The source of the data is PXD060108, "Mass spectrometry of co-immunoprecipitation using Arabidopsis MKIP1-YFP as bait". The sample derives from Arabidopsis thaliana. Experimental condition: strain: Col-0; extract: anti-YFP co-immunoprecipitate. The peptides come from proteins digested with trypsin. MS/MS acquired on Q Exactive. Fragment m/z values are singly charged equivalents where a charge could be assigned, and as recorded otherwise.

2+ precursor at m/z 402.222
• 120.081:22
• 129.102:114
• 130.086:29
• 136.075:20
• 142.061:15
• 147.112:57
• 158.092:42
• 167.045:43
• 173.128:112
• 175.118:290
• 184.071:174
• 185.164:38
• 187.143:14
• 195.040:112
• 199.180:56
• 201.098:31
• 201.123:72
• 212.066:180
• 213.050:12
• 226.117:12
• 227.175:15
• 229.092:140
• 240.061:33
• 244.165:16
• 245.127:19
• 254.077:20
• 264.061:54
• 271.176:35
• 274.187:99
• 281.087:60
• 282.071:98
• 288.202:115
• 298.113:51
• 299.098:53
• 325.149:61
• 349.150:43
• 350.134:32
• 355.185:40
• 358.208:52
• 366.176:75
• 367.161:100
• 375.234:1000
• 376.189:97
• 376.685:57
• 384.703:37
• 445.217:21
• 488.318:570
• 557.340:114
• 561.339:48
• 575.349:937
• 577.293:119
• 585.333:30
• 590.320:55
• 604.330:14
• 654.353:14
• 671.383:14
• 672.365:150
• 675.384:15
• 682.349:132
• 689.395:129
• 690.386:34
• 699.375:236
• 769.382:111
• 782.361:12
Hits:
1) NNSLSLR (50%)
2) NNSISLR (50%)
Precursor neutral mass: 802.429 Da
Fragment ions for the first candidate: 175.118 y1 | 288.202 y2 | 375.234 y3 | 488.318 y4 | 575.349 y5 | 689.395 y6 | 229.092 b2 | 158.092 y1-NH3 | 271.176 y2-NH3 | 358.208 y3-NH3 | 557.340 y5-H2O | 671.383 y6-H2O | 672.365 y6-NH3 | 212.066 b2-NH3 | 298.113 b3-H2O | 299.098 b3-NH3 | 201.098 a2 | 173.128 internal SL-CO | 201.123 internal SL